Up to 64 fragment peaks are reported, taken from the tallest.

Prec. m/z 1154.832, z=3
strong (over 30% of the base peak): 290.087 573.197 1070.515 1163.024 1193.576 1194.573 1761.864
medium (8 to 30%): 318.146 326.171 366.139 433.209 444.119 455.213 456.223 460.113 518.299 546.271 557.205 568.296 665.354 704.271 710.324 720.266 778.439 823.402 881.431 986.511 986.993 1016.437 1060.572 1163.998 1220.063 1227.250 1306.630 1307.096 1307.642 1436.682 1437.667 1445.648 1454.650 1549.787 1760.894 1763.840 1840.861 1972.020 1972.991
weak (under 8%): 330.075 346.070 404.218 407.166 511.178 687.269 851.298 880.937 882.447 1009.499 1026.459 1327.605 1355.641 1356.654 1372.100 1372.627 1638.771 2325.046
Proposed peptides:
1. C[Pyro-carbamidomethyl]GENLFM[Oxidation]SSIPNSWSDAIQNWHDEVHDFK [40%]
Observed mass: 3461.474 Da
Annotation: 330.075 -> b3; 444.119 -> b4; 546.271 -> y4; 557.205 -> b5; 704.271 -> b6; 851.298 -> b7; 1026.459 -> y8; 1163.024 -> y19(2+); 1454.650 -> y11; 1638.771 -> y13; 1840.861 -> y15; 2325.046 -> y19

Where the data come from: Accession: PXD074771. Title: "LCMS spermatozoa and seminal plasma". Source species: Equus caballus. Paired proteomic comparison of seminal plasma and spermatozoa fractions obtained from the same ejaculates of adult stallions. The aim is to compare abundance-based functional specialization between the two semen compartments. Sample conditions: material: seminal plasma. The protease here was trypsin. Acquisition details: instrument Q Exactive HF, fragmentation HCD.